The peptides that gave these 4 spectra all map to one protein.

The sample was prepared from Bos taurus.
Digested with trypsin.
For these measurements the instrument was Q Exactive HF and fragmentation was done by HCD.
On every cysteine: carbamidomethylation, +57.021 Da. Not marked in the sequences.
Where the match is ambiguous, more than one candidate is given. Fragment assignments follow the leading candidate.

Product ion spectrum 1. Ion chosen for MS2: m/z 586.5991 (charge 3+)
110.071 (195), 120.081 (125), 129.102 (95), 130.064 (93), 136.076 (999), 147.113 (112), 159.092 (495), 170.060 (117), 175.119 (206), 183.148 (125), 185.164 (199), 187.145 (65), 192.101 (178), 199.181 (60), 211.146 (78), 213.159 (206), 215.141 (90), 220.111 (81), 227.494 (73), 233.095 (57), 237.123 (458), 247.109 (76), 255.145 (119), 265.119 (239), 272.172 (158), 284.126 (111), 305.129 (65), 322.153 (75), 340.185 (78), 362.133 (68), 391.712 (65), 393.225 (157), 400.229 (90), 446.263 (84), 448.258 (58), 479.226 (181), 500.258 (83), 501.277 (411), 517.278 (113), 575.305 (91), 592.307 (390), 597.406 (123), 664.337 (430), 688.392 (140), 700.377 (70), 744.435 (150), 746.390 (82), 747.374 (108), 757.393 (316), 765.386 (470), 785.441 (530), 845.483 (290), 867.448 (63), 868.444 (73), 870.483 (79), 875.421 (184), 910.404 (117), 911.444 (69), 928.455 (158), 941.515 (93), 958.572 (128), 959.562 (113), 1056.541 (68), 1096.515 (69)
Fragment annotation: 175.119: y1+, 272.172: y2+, 400.229: y3+, 501.277: y4+, 664.337: y5+, 765.386: y6+, 928.455: y7+, 265.119: b2+, 255.145: y2-NH3+, 747.374: y6-H2O+, 1096.515: y8-H2O+, 247.109: b2-H2O+, 237.123: a2+, 136.076: imm. Y, 159.092: imm. W
Top hit: YTYSEWYTYTQPR
Confidence in the match: 99%

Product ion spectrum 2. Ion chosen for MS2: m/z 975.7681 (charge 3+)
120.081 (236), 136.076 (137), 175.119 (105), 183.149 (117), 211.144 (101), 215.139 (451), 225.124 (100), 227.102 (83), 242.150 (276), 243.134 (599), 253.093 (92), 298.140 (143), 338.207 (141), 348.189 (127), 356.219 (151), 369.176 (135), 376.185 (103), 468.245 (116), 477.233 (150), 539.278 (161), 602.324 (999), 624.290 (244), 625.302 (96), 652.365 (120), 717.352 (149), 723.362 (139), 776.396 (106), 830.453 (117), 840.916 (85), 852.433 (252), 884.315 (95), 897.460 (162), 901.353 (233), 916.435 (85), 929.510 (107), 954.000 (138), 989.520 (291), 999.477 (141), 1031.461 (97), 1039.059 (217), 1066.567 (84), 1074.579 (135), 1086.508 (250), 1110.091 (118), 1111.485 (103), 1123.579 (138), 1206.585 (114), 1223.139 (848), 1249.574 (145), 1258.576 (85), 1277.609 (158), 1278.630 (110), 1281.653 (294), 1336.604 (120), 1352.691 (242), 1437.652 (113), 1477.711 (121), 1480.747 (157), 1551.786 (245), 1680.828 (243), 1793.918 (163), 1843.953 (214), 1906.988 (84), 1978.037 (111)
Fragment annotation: 348.189: y3+, 477.233: y4+, 624.290: y5+, 723.362: y6+, 999.477: y8+, 1086.508: y9+, 1249.574: y10+, 1336.604: y11+, 1437.652: y12+, 243.134: b2+, 901.353: b8+, 1111.485: b10+, 1258.576: b11+, 225.124: b2-H2O+, 884.315: b8-NH3+, 215.139: a2+, 376.185: int FEV, 120.081: imm. F, 136.076: imm. Y
Top hit: IEDENDNAPIFTETSYSFEVFENSK
Confidence in the match: 99%

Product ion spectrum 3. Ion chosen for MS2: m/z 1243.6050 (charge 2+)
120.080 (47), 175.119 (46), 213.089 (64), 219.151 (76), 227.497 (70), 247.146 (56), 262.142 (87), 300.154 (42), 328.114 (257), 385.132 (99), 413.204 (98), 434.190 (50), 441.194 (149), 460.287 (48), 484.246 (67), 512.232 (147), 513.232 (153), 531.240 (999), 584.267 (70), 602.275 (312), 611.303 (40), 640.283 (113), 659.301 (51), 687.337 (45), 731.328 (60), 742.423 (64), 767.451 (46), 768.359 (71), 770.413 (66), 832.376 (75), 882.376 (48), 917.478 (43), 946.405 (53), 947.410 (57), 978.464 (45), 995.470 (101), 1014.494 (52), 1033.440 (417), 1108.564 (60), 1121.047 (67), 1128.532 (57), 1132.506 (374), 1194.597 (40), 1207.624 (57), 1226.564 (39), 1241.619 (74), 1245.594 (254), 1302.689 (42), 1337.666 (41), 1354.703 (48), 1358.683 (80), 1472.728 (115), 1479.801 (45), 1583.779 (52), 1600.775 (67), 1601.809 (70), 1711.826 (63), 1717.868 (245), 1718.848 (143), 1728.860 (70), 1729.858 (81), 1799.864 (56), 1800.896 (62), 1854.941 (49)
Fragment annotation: 262.142: y2+, 434.190: y4+, 531.240: y5+, 602.275: y6+, 731.328: y7+, 832.376: y8+, 946.405: y9+, 1033.440: y10+, 1132.506: y11+, 1245.594: y12+, 1358.683: y13+, 1472.728: y14+, 1600.775: y15+, 1728.860: y16+, 1799.864: y17+, 247.146: b2+, 687.337: b6+, 1014.494: b9+, 1128.532: b10+, 1241.619: b11+, 1354.703: b12+, 513.232: y5-H2O+, 584.267: y6-H2O+, 1583.779: y15-NH3+, 1711.826: y16-NH3+, 1337.666: b12-NH3+, 219.151: a2+, 213.089: int PD, 300.154: int DLA, 328.114: int PDD, 512.232: int PDDLA, 120.080: imm. F, 947.410: y9+ 13C, 1729.858: y16+ 13C
Top hit: VFPDDLAQQNLIVSNTEAPGDDK
Confidence in the match: 99%

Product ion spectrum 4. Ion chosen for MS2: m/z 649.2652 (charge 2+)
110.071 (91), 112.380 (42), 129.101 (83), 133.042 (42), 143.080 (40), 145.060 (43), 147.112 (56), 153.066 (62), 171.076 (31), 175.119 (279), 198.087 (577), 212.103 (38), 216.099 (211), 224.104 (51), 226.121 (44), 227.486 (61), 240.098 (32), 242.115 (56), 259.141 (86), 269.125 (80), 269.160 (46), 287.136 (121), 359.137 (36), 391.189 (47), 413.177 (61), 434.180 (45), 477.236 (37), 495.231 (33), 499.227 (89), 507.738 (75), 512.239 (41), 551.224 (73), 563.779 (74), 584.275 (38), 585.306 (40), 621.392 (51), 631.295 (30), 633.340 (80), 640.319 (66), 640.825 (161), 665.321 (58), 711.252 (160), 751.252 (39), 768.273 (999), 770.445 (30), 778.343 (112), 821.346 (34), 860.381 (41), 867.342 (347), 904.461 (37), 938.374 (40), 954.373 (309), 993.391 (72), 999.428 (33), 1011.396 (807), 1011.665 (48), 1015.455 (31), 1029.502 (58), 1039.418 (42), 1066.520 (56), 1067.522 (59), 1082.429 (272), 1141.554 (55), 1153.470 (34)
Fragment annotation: 175.119: y1+, 391.189: y3+, 551.224: y4+, 711.252: y5+, 768.273: y6+, 867.342: y7+, 434.180: y7++, 954.373: y8+, 1011.396: y9+, 1082.429: y10+, 1153.470: y11+, 145.060: b2+, 216.099: b3+, 287.136: b4+, 751.252: y6-NH3+, 993.391: y9-H2O+, 198.087: b3-H2O+, 269.125: b4-H2O+, 413.177: b6-H2O+, 512.239: b7-H2O+, 259.141: a4+, 143.080: int AA, 133.042: imm. C(cam)
Top hit: GSAAGSVGCCSER
Confidence in the match: 99%

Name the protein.
Desmocollin-2 (DSC2, P33545).

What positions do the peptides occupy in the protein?
IEDENDNAPIFTETSYSFEVFENSK (187-211), VFPDDLAQQNLIVSNTEAPGDDK (678-700), YTYSEWYTYTQPR (783-795), GSAAGSVGCCSER (825-837).

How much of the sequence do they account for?
The coverage comes to 74 of 863 residues, or 9%.